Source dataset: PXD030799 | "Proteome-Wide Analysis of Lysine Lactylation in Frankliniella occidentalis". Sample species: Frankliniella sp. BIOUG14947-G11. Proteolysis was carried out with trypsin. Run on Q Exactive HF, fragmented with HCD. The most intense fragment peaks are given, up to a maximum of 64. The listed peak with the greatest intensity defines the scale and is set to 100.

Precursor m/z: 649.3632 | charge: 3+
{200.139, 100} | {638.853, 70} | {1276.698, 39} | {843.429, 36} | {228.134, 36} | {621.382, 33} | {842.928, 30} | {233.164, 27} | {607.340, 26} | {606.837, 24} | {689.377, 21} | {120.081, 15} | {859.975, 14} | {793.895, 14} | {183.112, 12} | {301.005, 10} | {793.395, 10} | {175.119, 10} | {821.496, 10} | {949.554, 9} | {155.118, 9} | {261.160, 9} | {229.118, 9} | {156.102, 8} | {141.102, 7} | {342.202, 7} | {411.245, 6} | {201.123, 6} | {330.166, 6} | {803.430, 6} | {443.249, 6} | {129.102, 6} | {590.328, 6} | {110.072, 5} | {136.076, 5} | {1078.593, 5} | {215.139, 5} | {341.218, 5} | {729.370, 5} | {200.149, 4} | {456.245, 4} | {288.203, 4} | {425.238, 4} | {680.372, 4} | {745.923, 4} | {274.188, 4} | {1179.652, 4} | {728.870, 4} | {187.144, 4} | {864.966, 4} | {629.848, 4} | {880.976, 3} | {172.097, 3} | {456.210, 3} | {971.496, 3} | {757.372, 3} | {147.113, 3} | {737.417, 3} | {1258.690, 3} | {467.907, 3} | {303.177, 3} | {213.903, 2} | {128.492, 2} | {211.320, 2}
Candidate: NILDLTPTEQK(lac)PIHVR - fairly confident, 90%
Calculated monoisotopic mass: 1945.0633 Da | Precursor error: +2.3 ppm | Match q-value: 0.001 | Measured neutral mass: 1945.068 Da | Peptide ends: one end was not made by the enzyme | Order taken from the database: N1-I2, P12-I13
Peak labels: a2 at 200.139, y10 2+ at 638.853, y10 at 1276.698, b2 at 228.134, y5 at 621.382, y11 2+ at 689.377, y14 2+ at 859.975, y1 at 175.119, y6 at 821.496, y7 at 949.554, int(LD) at 229.118, int(ILD) at 342.202, y3 at 411.245, int(LD-CO) at 201.123, int(DLT) at 330.166, y13 2+ at 803.430, int(LDLT) at 443.249, y9 2+ at 590.328, imm(H) at 110.072, y8 at 1078.593, int(LT) at 215.139, b3 at 341.218, b4 at 456.245, y11-H2O 2+ at 680.372, y12 2+ at 745.923, y2 at 274.188, y9 at 1179.652, int(LT-CO) at 187.144, y10-H2O 2+ at 629.848, int(PTEQ) at 456.210, y10-H2O at 1258.690